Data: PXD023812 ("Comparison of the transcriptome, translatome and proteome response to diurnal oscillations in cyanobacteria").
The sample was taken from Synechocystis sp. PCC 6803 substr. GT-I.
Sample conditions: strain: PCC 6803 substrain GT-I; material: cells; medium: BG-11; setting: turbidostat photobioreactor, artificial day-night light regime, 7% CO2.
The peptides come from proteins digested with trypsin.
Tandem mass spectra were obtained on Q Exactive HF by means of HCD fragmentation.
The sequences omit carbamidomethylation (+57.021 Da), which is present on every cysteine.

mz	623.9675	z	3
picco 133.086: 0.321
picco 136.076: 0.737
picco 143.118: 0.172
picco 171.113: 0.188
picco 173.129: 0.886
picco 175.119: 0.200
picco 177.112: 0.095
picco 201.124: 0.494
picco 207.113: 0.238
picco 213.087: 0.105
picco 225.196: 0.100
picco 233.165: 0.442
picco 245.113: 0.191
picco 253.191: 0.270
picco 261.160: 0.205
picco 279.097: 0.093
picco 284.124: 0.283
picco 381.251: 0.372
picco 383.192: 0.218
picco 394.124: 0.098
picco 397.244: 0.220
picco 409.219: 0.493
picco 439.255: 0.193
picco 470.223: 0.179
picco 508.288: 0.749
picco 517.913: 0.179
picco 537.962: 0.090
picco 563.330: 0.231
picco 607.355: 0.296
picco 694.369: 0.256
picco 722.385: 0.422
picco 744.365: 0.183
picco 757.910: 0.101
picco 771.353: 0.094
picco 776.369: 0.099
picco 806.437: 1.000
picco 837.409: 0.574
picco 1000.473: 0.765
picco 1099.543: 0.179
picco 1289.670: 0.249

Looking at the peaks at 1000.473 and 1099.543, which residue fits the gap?
With a residue mass of 99.068, valine (V) matches the gap of 99.070.

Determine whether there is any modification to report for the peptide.
Nope.

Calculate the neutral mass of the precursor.
With 1.00728 as the proton mass, (m/z − 1.00728) × 3 = 1868.881 Da.

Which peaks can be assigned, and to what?
175.119 y1, 409.219 y3, 508.288 y4, 607.355 y5, 722.385 y6, 837.409 y7, 1000.473 y8, 1099.543 y9, 201.124 b2, 771.353 b8, 470.223 b5-H2O, 173.129 a2, 143.118 internal AV-CO, 171.113 internal AV, 213.087 internal PD, 279.097 internal YD, 284.124 internal PDA, 383.192 internal PDAV, 394.124 internal YDD, 136.076 immonium Y

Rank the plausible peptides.
SIASEPDAVYDDVVSFR
Probability: 0.99